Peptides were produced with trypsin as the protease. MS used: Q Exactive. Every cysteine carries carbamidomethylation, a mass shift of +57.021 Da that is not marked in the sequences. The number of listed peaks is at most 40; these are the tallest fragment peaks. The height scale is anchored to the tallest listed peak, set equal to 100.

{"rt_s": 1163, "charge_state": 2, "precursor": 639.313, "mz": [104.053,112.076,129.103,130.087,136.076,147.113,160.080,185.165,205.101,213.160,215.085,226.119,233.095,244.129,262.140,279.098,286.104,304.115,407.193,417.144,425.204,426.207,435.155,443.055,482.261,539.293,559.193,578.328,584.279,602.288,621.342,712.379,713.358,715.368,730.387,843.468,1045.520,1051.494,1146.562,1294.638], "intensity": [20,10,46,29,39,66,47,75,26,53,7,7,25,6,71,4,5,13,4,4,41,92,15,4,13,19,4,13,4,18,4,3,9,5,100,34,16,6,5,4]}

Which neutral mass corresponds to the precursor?
1276.611 Da, the result of (m/z minus 1.00728) times 2.

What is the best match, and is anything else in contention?
MTSDIPNRSEK (confidence 0.99)

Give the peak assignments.
104.053  imm(M)
129.103  y1-H2O
130.087  y1-NH3
147.113  y1
205.101  a2
215.085  b2-H2O
233.095  b2
286.104  int. TSD-H2O
304.115  int. TSD
417.144  b4-H2O
435.155  b4
584.279  int. PNRSE
712.379  y6-H2O
713.358  y6-NH3
730.387  y6
843.468  y7
1045.520  y9

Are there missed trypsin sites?
1, after R8.

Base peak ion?
m/z 730.387 = y6; the last 6 residues (PNRSEK), charge 1+.

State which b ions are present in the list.
b2 and b4.

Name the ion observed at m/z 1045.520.
m/z 1045.520 is labelled y9, which refers to the last 9 residues (SDIPNRSEK), charge 1+.